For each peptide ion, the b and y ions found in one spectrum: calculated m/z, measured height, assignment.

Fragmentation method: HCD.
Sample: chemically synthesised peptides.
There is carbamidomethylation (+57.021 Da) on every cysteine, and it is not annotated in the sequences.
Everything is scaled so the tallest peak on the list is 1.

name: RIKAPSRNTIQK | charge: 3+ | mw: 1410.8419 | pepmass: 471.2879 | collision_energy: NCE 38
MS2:
147.113 0.672 y1,
235.166 0.104 b4^2,
270.192 0.103 b2,
275.171 0.131 y2,
398.287 0.168 b3,
405.259 0.229 b7^2,
462.280 0.301 b8^2,
512.804 1.000 b9^2,
569.346 0.562 b10^2,
633.375 0.385 b11^2

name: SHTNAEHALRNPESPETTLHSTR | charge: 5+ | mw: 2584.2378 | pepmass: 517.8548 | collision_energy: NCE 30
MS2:
175.119 0.042 y1,
225.098 0.649 b2,
250.632 0.538 y4^2,
276.167 0.075 y2,
307.174 0.130 y5^2,
326.146 0.041 b3,
347.849 0.132 y9^3,
357.698 0.071 y6^2,
363.199 0.602 y3,
389.167 0.257 b7^2,
408.222 0.168 y7^2,
424.686 0.043 b8^2,
452.225 0.070 y12^3,
472.743 0.045 y8^2,
481.228 0.080 b9^2,
486.568 0.191 b13^3,
490.239 0.047 y13^3,
500.258 1.000 y4,
511.226 0.281 b5,
515.578 0.156 b14^3,
521.270 0.346 y9^2,
559.279 0.062 b10^2,
564.786 0.258 y10^2,
579.967 0.298 y15^3,
590.943 0.242 b16^3,
603.646 0.481 y16^3,
613.342 0.262 y5,
616.300 0.110 b11^2,
624.626 0.074 b17^3,
629.307 0.097 y11^2,
640.269 0.261 b6,
649.333 0.410 y17^3,
714.389 0.137 y6,
729.348 0.105 b13^2,
772.864 0.139 b14^2,
815.437 0.134 y7,
885.911 0.142 b16^2,
936.435 0.056 b17^2,
986.959 0.047 b18^2,
1041.532 0.067 y9

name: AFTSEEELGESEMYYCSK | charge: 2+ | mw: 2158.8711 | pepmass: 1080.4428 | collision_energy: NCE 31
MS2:
147.113 0.049 y1,
219.113 0.430 b2,
234.145 0.278 y2,
320.160 0.213 b3,
394.175 0.763 y3,
536.235 0.046 b5,
557.239 0.862 y4,
665.278 0.096 b6,
720.302 0.542 y5,
794.320 0.117 b7,
851.343 0.294 y6,
980.385 0.213 y7,
1067.417 0.470 y8,
1196.460 0.173 y9,
1253.481 1.000 y10,
1366.565 0.304 y11,
1495.608 0.163 y12,
1624.651 0.096 y13

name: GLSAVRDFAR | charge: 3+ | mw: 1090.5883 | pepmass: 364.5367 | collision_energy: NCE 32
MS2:
171.113 0.178 b2,
175.119 0.330 y1,
246.156 0.050 y2,
258.145 0.048 b3,
329.182 0.015 b4,
332.680 0.027 y5^2,
382.214 0.109 y6^2,
393.224 0.239 y3,
417.733 0.098 y7^2,
461.249 1.000 y8^2,
508.251 0.106 y4

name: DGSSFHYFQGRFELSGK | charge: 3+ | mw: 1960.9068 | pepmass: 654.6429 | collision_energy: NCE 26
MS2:
147.113 0.195 y1,
173.056 0.128 b2,
204.134 0.157 y2,
260.088 0.112 b3,
291.166 0.104 y3,
347.120 0.054 b4,
404.250 0.107 y4,
447.246 0.035 y8^2,
494.188 0.035 b5,
511.275 0.067 y9^2,
584.809 0.244 y10^2,
631.247 0.138 b6,
641.784 0.031 b11^2,
666.341 0.586 y11^2,
734.870 1.000 y12^2,
779.839 0.270 b13^2,
794.310 0.052 b7,
808.404 0.399 y13^2,
836.381 0.172 b14^2,
851.920 0.362 y14^2,
879.897 0.174 b15^2,
895.436 0.172 y15^2,
908.408 0.209 b16^2,
941.379 0.023 b8,
1021.543 0.040 y9,
1069.437 0.024 b9,
1168.611 0.022 y10,
1331.674 0.040 y11

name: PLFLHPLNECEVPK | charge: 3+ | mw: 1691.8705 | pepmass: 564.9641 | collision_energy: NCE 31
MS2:
147.113 0.213 y1,
211.144 0.455 b2,
244.166 1.000 y2,
304.681 0.088 b5^2,
343.234 0.072 y3,
353.208 0.068 b6^2,
358.213 0.147 b3,
409.750 0.049 b7^2,
466.771 0.030 b8^2,
471.297 0.095 b4,
531.293 0.096 b9^2,
543.268 0.416 y9^2,
608.355 0.371 b5,
611.308 0.100 b10^2,
611.798 0.300 y10^2,
632.307 0.040 y5,
668.340 0.069 y11^2,
675.829 0.153 b11^2,
725.363 0.044 b12^2,
741.874 0.516 y12^2,
761.350 0.060 y6,
798.416 0.418 y13^2,
875.393 0.225 y7,
988.477 0.061 y8,
1061.578 0.032 b9,
1085.530 0.454 y9,
1350.651 0.044 b11

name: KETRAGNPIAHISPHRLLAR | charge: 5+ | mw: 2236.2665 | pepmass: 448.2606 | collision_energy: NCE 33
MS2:
175.119 0.746 y1,
246.156 0.090 y2,
379.201 0.238 b7^2,
392.548 0.047 b11^3,
400.576 0.311 y10^3,
424.255 0.083 y11^3,
427.728 0.237 b8^2,
431.772 0.379 y7^2,
472.324 0.077 y4,
475.288 0.893 y8^2,
484.270 0.097 b9^2,
494.300 0.048 y13^3,
519.788 0.131 b10^2,
531.830 1.000 y9^2,
537.290 0.051 b15^3,
588.318 0.079 b11^2,
600.360 0.424 y10^2,
635.878 0.816 y11^2,
692.420 0.076 y12^2,
757.395 0.091 b7

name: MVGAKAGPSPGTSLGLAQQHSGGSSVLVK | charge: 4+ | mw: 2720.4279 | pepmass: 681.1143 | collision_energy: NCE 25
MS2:
147.113 0.116 y1,
231.116 0.378 b2,
246.181 0.106 y2,
288.138 0.052 b3,
359.175 0.021 b4,
359.265 0.040 y3,
448.737 0.018 b10^2,
477.247 0.028 b11^2,
485.769 0.036 y10^2,
487.270 0.016 b5,
527.630 0.020 y16^3,
527.771 0.031 b12^2,
545.366 0.023 y5,
549.799 0.024 y11^2,
558.307 0.036 b6,
571.287 0.045 b13^2,
613.828 0.077 y12^2,
615.328 0.044 b7,
627.829 0.018 b14^2,
630.328 0.020 b20^3,
641.681 0.364 y20^3,
649.347 0.259 y13^2,
656.340 0.040 b15^2,
678.346 0.018 b22^3,
705.889 0.121 y14^2,
712.381 0.023 b8,
712.882 0.017 b16^2,
734.399 0.957 y15^2,
746.441 0.086 y8,
748.401 0.017 b17^2,
788.427 0.088 y25^3,
790.941 0.260 y16^2,
799.413 0.313 b9,
812.106 0.032 y26^3,
812.430 0.035 b18^2,
826.092 0.105 b27^3,
831.114 1.000 y27^3,
833.473 0.121 y9,
834.457 0.283 y17^2,
864.136 0.237 y28^3,
884.981 0.118 y18^2,
913.492 0.164 y19^2,
953.487 0.113 b11,
962.018 0.169 y20^2,
970.532 0.135 y10,
1005.534 0.019 y21^2,
1045.526 0.028 b23^2,
1054.061 0.086 y22^2,
1054.535 0.081 b12,
1082.572 0.088 y23^2,
1098.590 0.041 y11,
1118.090 0.055 y24^2,
1141.567 0.043 b13,
1226.649 0.021 y12,
1297.686 0.017 y13

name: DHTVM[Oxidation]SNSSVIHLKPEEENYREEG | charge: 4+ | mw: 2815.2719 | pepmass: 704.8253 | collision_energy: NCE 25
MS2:
253.093 1.000 b2,
354.141 0.306 b3,
401.163 0.186 b7^2,
444.679 0.207 b8^2,
453.209 0.190 b4,
543.922 0.319 y13^3,
581.616 0.307 y14^3,
626.260 0.208 y10^2,
640.976 0.114 b17^3,
653.289 0.126 y5,
662.801 0.166 b12^2,
672.660 0.196 y17^3,
690.307 0.300 y11^2,
746.849 0.362 y12^2,
767.332 0.280 y6,
788.697 0.513 y20^3,
801.320 0.163 b7,
815.379 0.941 y13^2,
855.403 0.629 y22^3,
871.921 0.787 y14^2,
921.455 0.398 y15^2,
964.971 0.343 y16^2,
1008.487 0.209 y17^2,
1074.452 0.175 b10,
1109.025 0.181 y19^2

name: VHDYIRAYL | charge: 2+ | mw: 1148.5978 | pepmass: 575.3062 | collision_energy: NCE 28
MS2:
132.102 0.046 y1,
237.135 0.439 b2,
352.162 0.117 b3,
428.227 0.022 b7^2,
509.759 0.081 b8^2,
522.303 0.026 y4,
525.772 0.927 y8^2,
635.388 0.062 y5,
798.451 0.238 y6,
855.447 0.018 b7,
913.478 1.000 y7,
1050.537 0.051 y8

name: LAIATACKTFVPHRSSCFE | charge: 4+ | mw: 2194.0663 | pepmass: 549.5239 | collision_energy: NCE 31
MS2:
148.060 0.330 y1,
185.128 1.000 b2,
295.129 0.178 y2,
298.213 0.053 b3,
369.250 0.013 b4,
415.234 0.006 b8^2,
455.159 0.021 y3,
461.695 0.050 y7^2,
510.222 0.606 y8^2,
552.254 0.022 y13^3,
559.756 0.032 y9^2,
575.933 0.052 y14^3,
609.615 0.197 y15^3,
629.224 0.012 y5,
633.290 0.377 y10^2,
633.294 0.377 y16^3,
670.989 0.264 y17^3,
683.814 0.034 y11^2,
694.668 0.155 y18^3,
747.862 0.092 y12^2,
785.325 0.093 y6,
827.877 0.140 y13^2,
863.395 0.186 y14^2,
913.919 0.331 y15^2,
922.384 0.099 y7,
949.438 0.425 y16^2,
1019.436 0.822 y8,
1118.505 0.062 y9,
1265.573 0.048 y10,
1366.621 0.050 y11

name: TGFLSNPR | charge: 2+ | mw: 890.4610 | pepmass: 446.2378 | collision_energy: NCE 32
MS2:
159.076 0.216 b2,
175.119 0.044 y1,
272.172 0.140 y2,
293.669 0.012 y5^2,
306.145 0.210 b3,
367.203 0.014 y6^2,
386.215 0.091 y3,
419.229 0.005 b4,
473.247 1.000 y4,
506.261 0.002 b5,
586.331 0.858 y5,
733.399 0.295 y6,
790.421 0.234 y7

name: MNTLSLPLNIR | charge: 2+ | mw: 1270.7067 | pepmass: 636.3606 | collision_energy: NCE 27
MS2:
175.119 0.038 y1,
246.091 0.313 b2,
288.203 0.034 y2,
306.695 0.022 y5^2,
347.138 0.331 b3,
402.246 0.024 y3,
460.222 0.047 b4,
547.254 0.045 b5,
612.383 1.000 y5,
660.339 0.022 b6,
725.467 0.303 y6,
812.499 0.974 y7,
925.583 0.304 y8,
1026.631 0.306 y9,
1140.674 0.045 y10